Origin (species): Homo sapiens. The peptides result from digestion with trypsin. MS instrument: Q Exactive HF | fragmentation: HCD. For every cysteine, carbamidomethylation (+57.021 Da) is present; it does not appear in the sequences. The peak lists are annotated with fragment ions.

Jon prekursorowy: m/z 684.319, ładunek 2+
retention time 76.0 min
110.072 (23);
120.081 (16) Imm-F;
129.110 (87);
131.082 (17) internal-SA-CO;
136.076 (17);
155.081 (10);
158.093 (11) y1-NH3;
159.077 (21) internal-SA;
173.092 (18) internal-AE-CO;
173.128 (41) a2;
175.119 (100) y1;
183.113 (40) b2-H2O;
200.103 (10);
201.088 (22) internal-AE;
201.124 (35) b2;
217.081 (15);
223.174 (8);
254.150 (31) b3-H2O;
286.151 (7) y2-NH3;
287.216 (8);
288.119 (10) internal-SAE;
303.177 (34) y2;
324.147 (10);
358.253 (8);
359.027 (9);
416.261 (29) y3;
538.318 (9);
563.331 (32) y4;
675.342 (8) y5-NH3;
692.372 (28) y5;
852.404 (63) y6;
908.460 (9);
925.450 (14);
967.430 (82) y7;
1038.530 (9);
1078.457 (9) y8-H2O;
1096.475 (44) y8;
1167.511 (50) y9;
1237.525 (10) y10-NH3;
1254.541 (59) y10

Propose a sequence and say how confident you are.
ISAEDCEFIQR
Conf.: high, 99%
Competing matches: none

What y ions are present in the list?
y1, y2, y3, y4, y5, y6, y7, y8, y9 and y10.